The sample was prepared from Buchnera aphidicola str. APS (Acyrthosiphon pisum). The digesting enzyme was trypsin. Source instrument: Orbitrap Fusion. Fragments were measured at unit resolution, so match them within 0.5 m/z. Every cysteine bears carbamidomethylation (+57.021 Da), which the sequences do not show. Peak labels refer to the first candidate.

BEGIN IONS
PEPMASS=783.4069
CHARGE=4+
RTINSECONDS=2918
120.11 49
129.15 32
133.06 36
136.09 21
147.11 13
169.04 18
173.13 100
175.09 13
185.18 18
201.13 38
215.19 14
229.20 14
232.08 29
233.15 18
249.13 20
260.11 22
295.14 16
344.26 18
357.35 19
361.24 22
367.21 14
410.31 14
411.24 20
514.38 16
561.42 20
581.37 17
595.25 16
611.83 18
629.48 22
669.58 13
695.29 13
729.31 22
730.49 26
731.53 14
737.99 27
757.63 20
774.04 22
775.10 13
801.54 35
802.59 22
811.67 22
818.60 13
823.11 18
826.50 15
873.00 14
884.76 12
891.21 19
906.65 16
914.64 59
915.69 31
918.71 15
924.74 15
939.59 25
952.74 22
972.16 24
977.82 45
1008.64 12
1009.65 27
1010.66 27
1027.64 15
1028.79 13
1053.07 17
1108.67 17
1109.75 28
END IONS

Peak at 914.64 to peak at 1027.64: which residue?
The observed gap, 113.00, agrees with the residue mass of leucine or isoleucine (L/I), 113.08.

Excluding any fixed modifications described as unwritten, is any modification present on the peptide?
No, nothing to report.

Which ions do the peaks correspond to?
173.13 = a2; 914.64 = y9; 120.11 = imm F; 977.82 = y26 3+; 201.13 = b2; 801.54 = y8; 129.15 = y1-H2O; 915.69 = y9 iso1; 1009.65 = y10-H2O; 737.99 = y14 2+; 730.49 = y7; 260.11 = y2; 361.24 = b3; 629.48 = y6; 802.59 = y8 iso1; 811.67 = y15 2+; 561.42 = b5; 357.35 = y3; 514.38 = y10 2+; 918.71 = y17 2+; 1027.64 = y10; 731.53 = y7 iso1; 147.11 = y1

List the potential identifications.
{"SLCVTNTEDKFTIFFDNAIIATGSKPIK": "99%"}

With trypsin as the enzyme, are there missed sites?
Cleavage did not occur after K10; the total is 1.

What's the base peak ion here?
The peak at m/z 173.13 belongs to a2, i.e. the first 2 residues (SL), charge 1+, minus CO.

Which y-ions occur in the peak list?
y1, y2, y3, y6, y7, y8, y9, y10, y14, y15, y17 and y26.